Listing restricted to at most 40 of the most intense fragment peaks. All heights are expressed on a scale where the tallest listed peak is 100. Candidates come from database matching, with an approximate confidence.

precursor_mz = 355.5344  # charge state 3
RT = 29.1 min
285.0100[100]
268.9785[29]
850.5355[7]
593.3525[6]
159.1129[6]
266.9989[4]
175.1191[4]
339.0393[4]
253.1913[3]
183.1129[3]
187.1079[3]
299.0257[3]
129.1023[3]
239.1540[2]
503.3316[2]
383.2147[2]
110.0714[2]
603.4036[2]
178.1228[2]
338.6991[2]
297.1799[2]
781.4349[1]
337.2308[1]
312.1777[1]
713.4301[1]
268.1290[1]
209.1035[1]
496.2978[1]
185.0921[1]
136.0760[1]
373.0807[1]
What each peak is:
110.07: immonium H
159.11: a2
175.12: y1
187.11: b2
297.18: y5^2
312.18: y2
338.70: y6-18^2
383.21: y3
496.30: y4
593.35: y5
781.43: y7
Sequence: SVPSTPIAHR
Match confidence: probable, 90%
Next best: -
Molecular formula: C46H77N15O14 | Intensity explained: 15% | Backbone bonds with an ion: 7 of 9 | Taxon: Homo sapiens | Observed mass: 1063.581 Da

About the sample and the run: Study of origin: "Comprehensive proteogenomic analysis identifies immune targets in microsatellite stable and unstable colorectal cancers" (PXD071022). Origin (species): Homo sapiens. Sample details: material: primary tumor tissue (colon); clinical group: colorectal adenocarcinoma; extract: HLA class I peptides (W6/32 immunoprecipitation). No protease was used to prepare these peptides. Instrument of acquisition: Orbitrap Ascend.